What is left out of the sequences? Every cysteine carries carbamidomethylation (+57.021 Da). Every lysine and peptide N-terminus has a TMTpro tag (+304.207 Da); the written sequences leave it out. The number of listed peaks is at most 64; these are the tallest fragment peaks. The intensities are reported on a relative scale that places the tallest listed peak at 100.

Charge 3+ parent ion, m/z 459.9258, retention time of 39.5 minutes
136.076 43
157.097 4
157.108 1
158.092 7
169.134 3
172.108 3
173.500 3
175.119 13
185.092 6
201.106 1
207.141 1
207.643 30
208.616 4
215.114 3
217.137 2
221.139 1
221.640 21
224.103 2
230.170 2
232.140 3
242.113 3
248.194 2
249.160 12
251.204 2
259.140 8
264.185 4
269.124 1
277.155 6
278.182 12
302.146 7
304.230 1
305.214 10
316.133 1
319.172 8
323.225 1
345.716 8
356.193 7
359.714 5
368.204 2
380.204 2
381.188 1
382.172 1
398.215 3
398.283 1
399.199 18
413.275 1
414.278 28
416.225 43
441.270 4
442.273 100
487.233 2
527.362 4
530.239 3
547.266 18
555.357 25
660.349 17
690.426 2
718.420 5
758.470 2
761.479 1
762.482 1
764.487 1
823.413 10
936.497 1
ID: HIYLMPSGR (99%)
Molecular formula: C56[13C]7H101N15[15N]2O15S
Calculated monoisotopic mass: 1376.7559 Da
Mass error: -0.3 ppm
Backbone bonds with an ion: 8 of 8
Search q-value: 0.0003
From protein: Aspartate aminotransferase, cytoplasmic (Got1, P13221)
Location: 379-387
Taxon: Rattus norvegicus
Peak identities:
ion	m/z
imm Y	136.076
int(PS-CO)	157.097
y1-H2O	157.108
y1-NH3	158.092
y1	175.119
int(PS)	185.092
y4++	208.616
y2-NH3	215.114
b1++	221.640
int(PSG-H2O)	224.103
y2	232.140
int(PSG)	242.113
int(IY-CO)	249.160
int(IY)	277.155
b2++	278.182
y3-NH3	302.146
tag ion	305.214
int(MPS)	316.133
y3	319.172
b3++	359.714
y4-H2O	398.215
y4-NH3	399.199
a1	414.278
y4	416.225
b1	442.273
a2	527.362
y5-NH3	530.239
y5	547.266
b2	555.357
y6	660.349
a3	690.426
b3	718.420
y7	823.413
y8	936.497

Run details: The sample material stems from Rattus norvegicus. The peptides result from digestion with trypsin. Mass spectrometer Orbitrap Fusion, fragmentation HCD.